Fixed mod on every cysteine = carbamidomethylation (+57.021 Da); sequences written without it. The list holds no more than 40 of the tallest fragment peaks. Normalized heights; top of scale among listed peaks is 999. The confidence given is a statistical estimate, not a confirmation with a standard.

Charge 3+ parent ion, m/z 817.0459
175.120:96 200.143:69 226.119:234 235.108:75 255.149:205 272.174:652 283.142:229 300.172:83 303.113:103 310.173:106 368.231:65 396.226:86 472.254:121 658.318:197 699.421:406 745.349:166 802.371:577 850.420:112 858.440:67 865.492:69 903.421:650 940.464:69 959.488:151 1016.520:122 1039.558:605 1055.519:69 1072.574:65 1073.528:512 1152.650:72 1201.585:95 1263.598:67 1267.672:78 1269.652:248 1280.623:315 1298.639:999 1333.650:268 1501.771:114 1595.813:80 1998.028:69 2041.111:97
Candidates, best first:
1) GSSDDLGWAYVPQGLTGSGEAEPR (confidence 0.90)
Modifications: none; Calculated monoisotopic mass: 2448.1193 Da; Precursor mass error: -1.4 ppm; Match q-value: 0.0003; Source protein: Secreted protein (SRIMR7_38475, A0ABY3ZCP7); Protein positions: 147-170; Species: Streptomyces rimosus; Precursor neutral mass: 2448.116 Da
Annotated peaks:
175.120 → y1
272.174 → y2
472.254 → y4
658.318 → y6
745.349 → y7
802.371 → y8
903.421 → y9
1073.528 → y11
1201.585 → y12
1298.639 → y13
255.149 → y2-NH3
1055.519 → y11-H2O
1280.623 → y13-H2O
226.119 → internal-PQ
235.108 → internal-AY
283.142 → internal-PQG
396.226 → internal-PQGL

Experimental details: Sample species: Streptomyces rimosus subsp. rimosus. Sample conditions: material: cells. Proteolysis: trypsin. Instrument | Q Exactive HF. Fragment peaks have been charge-reduced to 1+ wherever their charge could be determined.